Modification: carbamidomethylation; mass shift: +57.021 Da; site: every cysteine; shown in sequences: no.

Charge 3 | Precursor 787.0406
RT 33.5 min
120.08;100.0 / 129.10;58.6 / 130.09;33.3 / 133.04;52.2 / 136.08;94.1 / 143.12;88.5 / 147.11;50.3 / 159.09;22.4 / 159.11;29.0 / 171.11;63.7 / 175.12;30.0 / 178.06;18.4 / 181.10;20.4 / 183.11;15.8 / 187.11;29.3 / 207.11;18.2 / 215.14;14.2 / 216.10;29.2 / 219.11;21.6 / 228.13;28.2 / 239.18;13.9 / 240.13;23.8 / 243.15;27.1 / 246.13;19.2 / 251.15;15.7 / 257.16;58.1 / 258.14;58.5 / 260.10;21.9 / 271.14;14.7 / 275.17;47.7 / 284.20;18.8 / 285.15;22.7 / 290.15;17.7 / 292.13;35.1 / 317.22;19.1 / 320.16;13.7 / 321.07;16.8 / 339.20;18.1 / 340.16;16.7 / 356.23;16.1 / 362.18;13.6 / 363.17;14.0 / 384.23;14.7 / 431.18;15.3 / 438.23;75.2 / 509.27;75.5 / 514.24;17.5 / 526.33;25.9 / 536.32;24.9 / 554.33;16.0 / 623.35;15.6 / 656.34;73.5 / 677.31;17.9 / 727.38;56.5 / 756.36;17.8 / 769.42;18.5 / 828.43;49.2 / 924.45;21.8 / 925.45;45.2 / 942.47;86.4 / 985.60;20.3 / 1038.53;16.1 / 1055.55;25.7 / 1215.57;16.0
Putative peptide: GLLGGGVSVEDCCLNTAFAYQK - 0.99
Mods: only the fixed ones; Precursor mass error: +0.7 ppm; Share of listed intensity explained: 78%; Backbone bonds with an ion: 13 of 21; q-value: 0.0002; Source protein: Properdin (CFP, P27918); Protein's organism: Homo sapiens; Order not fixed by the main ion series: G1-L2, G4-V7, S8-C12
Identified fragments: 147.11 y1, 275.17 y2, 438.23 y3, 509.27 y4, 656.34 y5, 727.38 y6, 828.43 y7, 942.47 y8, 1055.55 y9, 1215.57 y10, 171.11 b2, 284.20 b3, 554.33 b7, 129.10 y1-H2O, 130.09 y1-NH3, 257.16 y2-H2O, 258.14 y2-NH3, 320.16 y5-NH3++, 924.45 y8-H2O, 925.45 y8-NH3, 1038.53 y9-NH3, 536.32 b7-H2O, 623.35 b8-H2O, 143.12 a2, 526.33 a7, 159.11 int. VS-CO, 187.11 int. VS, 216.10 int. NT, 219.11 int. AF, 228.13 int. LN, 271.14 int. GGGV, 285.15 int. LGGG, 290.15 int. AFA, 292.13 int. YQ, 321.07 int. CC, 363.17 int. AYQ, 431.18 int. SVED, 120.08 imm F, 133.04 imm C(cam), 136.08 imm Y

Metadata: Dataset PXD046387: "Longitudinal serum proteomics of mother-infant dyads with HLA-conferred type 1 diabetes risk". The material is from Homo sapiens. Conditions of this sample: material: serum; clinical group: HLA-conferred type 1 diabetes risk; time: time of delivery. The digesting enzyme was trypsin. The instrument was Q Exactive HF, and the fragmentation method was HCD.